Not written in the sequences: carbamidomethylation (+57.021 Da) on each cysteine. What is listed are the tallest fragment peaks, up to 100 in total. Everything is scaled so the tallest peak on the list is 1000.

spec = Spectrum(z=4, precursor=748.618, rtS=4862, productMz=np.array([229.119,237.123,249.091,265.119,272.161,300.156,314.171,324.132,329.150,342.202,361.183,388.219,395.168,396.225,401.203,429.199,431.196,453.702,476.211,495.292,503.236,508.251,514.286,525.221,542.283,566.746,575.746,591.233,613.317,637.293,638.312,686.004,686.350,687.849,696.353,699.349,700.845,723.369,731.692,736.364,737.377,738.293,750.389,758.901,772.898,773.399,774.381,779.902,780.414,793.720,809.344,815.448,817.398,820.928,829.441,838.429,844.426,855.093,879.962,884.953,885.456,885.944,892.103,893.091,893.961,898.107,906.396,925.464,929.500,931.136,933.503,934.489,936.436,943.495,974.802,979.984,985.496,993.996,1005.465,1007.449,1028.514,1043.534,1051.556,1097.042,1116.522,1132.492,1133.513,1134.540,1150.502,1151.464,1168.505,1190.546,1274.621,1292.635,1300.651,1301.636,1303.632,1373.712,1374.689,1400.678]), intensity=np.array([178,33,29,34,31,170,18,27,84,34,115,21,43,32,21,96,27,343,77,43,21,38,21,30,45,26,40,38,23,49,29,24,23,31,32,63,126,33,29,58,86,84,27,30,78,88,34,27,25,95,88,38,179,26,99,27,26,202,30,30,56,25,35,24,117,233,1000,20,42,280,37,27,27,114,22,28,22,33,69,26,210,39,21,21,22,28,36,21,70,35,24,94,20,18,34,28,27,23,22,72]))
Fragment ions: y(3) 361.183 | y(4) 476.211 | y(5) 591.233 | y(7) 809.344 | y(8) 906.396 | y(8) 2+ 453.702 | y(9) 1005.465 | y(9) 2+ 503.236 | y(11) 1190.546 | y(12) 1303.632 | y(13) 1400.678 | y(13) 2+ 700.845 | y(14) 2+ 774.381 | y(15) 2+ 838.429 | y(18) 2+ 979.984 | y(19) 2+ 1028.514 | y(19) 3+ 686.004 | y(20) 2+ 1097.042 | y(20) 3+ 731.692 | y(22) 3+ 793.720 | y(23) 3+ 817.398 | y(24) 3+ 855.093 | y(25) 3+ 898.107 | y(26) 3+ 931.136 | b(3) 300.156 | b(4) 429.199 | b(5) 542.283 | b(6) 613.317 | b(9) 936.436 | b(19) 2+ 993.996 | b(20) 2+ 1043.534 | b(10)-H2O 2+ 508.251 | b(19)-NH3 2+ 985.496 | a(3) 272.161 | a(4) 401.203 | a(5) 514.286 | internal EV 229.119 | internal ELA 314.171 | internal GEH 324.132 | internal VEL 342.202 | internal AGEH 395.168 | internal PLGQ 396.225 | internal PAFD 431.196 | internal PLGQV 495.292
Leading candidate: AEVELAGEHPPADKFPLGQVPAFDDGER, 99%
Modified residues: none
Matched intensity: 66%
Taxon: Pristionchus pacificus
Measured neutral mass: 2990.443 Da
Order not shown by the fragments: A1-E2, G7-E8, P11-D13, G18-Q19, A22-F23, G26-R28

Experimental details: Organisms in this study: Caenorhabditis briggsae and Pristionchus pacificus. Recorded for this sample: material: whole animals (gravid adults); genotype: wild type; treatment: IgG control (rabbit IgG); time: adult; extract: immunoprecipitation. The proteins were cleaved with trypsin. Fragment spectra were generated by HCD and measured on Q Exactive Plus.